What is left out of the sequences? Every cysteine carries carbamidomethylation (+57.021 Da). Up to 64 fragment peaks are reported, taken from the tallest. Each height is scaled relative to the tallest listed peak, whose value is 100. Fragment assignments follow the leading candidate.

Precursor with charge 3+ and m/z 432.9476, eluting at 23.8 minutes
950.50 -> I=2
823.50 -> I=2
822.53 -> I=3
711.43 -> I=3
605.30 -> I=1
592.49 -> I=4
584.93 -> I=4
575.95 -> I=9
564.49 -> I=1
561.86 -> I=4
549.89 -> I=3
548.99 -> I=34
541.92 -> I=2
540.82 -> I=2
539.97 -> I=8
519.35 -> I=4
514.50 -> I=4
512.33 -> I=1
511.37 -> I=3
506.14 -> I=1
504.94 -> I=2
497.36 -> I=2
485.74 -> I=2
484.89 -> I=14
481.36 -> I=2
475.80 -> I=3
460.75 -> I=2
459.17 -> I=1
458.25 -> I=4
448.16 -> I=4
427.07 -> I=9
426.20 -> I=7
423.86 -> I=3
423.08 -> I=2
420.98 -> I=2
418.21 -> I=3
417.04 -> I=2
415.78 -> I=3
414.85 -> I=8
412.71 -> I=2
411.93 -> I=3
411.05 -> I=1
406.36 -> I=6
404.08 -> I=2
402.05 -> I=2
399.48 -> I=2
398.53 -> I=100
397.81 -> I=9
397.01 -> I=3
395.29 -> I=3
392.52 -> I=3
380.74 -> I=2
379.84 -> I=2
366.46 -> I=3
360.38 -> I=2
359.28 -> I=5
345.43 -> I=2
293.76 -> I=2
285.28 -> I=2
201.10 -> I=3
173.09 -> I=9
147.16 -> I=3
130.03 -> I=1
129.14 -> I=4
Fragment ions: 147.16 y1; 359.28 y3; 458.25 y4; 293.76 y5^2; 379.84 y7^2; 484.89 y9^2; 548.99 y10^2; 201.10 b2; 426.20 b4; 711.43 b7; 519.35 b10^2; 575.95 b11^2; 129.14 y1-H2O; 173.09 a2; 427.07 precursor-H2O^3; 459.17 y4+i
ID: SLKPLGDKVVIK (99%)
Precursor error: +2.5 ppm; Share of listed intensity explained: 33%; From protein: Co-chaperonin GroES (groES, A0AAC9W3J5); Order not shown by the fragments: S1-L2, G6-D7

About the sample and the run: Material from Eubacterium limosum was analysed. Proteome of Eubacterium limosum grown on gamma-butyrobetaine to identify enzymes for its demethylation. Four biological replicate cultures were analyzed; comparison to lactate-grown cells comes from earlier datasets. Recorded for this sample: strain: ATCC 8486; genome: CP019962.1; material: cells; treatment: gamma-butyrobetaine as growth substrate; dose: 50 mM; medium: defined anaerobic low salt medium. The protease here was trypsin. Spectrometer: Orbitrap Fusion. Fragment masses are of low resolution, good to about 0.5 m/z.